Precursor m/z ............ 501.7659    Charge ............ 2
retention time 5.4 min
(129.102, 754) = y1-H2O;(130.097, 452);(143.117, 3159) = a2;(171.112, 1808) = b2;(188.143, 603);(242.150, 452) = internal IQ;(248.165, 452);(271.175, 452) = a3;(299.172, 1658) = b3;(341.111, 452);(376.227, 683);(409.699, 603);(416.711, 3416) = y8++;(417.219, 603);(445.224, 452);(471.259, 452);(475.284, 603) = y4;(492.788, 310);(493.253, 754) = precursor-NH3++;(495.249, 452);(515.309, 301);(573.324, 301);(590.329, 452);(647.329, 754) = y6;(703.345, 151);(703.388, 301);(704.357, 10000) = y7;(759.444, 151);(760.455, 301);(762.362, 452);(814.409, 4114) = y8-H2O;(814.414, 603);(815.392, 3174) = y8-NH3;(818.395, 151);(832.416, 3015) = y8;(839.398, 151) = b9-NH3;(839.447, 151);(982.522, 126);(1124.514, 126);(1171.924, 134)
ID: GIQGGDVQTK (confident)
Mods: none | Elemental formula: C41H71N13O16 | Monoisotopic mass: 1001.5142 Da | Matched intensity: 79% | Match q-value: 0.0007 | Precursor neutral mass: 1001.517 Da

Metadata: Recorded for this sample: organism: Schwanniomyces etchellsii; strain: CECT 11406; material: yeast cells. Protease used: trypsin. Tandem mass spectra were obtained on TripleTOF 6600+.